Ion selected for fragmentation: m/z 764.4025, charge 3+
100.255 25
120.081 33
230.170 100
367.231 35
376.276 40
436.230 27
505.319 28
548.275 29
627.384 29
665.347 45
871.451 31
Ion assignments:
ion	m/z
y1	376.28
y2	505.32
y3	665.35
b1	367.23
b3	627.38
b5	871.45
b5++	436.23
b7-H2O++	548.28
imm F	120.08
whole tag	230.17
Top candidate: [TMT6plex]-HLFEDQNVLTSIC[Carbamidomethyl]EK[TMT6plex]
Conf.: probable
Modifications: a TMT 6/10/11-plex tag on the N-terminus, carbamidomethylation on C13 and a TMT 6/10/11-plex tag on K15
Calculated mass: 2290.2033 Da
Precursor mass error: -7.7 ppm
Protein: Exportin-2 (cse1l, Q7SZC2)
Protein positions: 332-346
Taxon: Danio rerio
Neutral mass: 2290.186 Da
Order not fixed by the main ion series: L2-F3, E4-D5, Q6-I12

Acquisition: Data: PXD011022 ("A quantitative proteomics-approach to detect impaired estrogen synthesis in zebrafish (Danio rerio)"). Sample: Danio rerio. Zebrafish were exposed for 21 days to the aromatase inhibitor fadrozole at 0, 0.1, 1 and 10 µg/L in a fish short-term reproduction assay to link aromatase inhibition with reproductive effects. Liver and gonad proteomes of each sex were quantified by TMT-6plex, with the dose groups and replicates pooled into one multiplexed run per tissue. Digested with trypsin. Mass spectrometer: Q Exactive.